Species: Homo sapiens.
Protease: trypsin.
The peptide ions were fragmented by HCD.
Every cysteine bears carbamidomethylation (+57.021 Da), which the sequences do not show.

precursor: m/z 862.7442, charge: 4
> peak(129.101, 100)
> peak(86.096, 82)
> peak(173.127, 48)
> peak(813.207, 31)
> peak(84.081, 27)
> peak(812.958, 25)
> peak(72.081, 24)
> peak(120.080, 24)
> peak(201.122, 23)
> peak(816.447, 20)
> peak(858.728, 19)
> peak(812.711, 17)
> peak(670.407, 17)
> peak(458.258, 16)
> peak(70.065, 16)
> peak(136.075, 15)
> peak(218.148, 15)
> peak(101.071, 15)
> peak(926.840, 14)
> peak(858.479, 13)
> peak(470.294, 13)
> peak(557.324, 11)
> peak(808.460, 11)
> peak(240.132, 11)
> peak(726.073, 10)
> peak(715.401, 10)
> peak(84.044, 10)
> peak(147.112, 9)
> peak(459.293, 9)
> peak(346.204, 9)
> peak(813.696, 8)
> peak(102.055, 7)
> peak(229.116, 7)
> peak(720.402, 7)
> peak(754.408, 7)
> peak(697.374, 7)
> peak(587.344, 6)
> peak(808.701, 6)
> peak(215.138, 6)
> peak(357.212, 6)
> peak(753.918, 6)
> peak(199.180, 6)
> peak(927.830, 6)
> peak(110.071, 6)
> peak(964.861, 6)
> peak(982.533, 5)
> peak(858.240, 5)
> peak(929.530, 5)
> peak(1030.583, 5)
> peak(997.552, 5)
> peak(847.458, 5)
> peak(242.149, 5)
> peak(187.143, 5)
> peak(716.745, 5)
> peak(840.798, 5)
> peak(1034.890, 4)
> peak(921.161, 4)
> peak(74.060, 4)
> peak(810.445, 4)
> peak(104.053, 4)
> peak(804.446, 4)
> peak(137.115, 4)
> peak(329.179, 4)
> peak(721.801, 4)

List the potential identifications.
TVKEVLPALENNKEQIQKIIETLTQQLQAK - 0.99

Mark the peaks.
m/z 70.065: imm(P)
m/z 72.081: imm(V)
m/z 74.060: y1^2
m/z 84.044: imm(E-H2O)
m/z 84.081: imm(K-NH3)
m/z 86.096: imm(L/I)
m/z 101.071: imm(Q)
m/z 102.055: imm(E)
m/z 129.101: y1-H2O
m/z 147.112: y1
m/z 173.127: a2
m/z 187.143: internal TL-CO
m/z 201.122: b2
m/z 215.138: internal TL
m/z 218.148: y2
m/z 229.116: internal EV
m/z 242.149: internal QI
m/z 329.179: y3-NH3
m/z 346.204: y3
m/z 357.212: internal VKE
m/z 458.258: b4
m/z 459.293: y4
m/z 470.294: internal KEVL
m/z 557.324: b5
m/z 587.344: y5
m/z 670.407: b6
m/z 715.401: y6
m/z 726.073: b19^3
m/z 812.958: y14-NH3^2
m/z 816.447: y7
m/z 847.458: b15^2
m/z 858.240: parent-H2O^4
m/z 858.479: parent-NH3^4
m/z 858.728: parent-NH3^4+i
m/z 926.840: y24^3
m/z 929.530: y8
m/z 997.552: y26^3
m/z 1030.583: y9
m/z 1034.890: b27^3

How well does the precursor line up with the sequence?
Computed m/z 862.7410, giving +3.7 ppm error.

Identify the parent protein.
Prefoldin subunit 2 (PFDN2, Q9UHV9), residues 82 to 111.

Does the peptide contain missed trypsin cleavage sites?
Yes, 3: after K3, K13 and K18.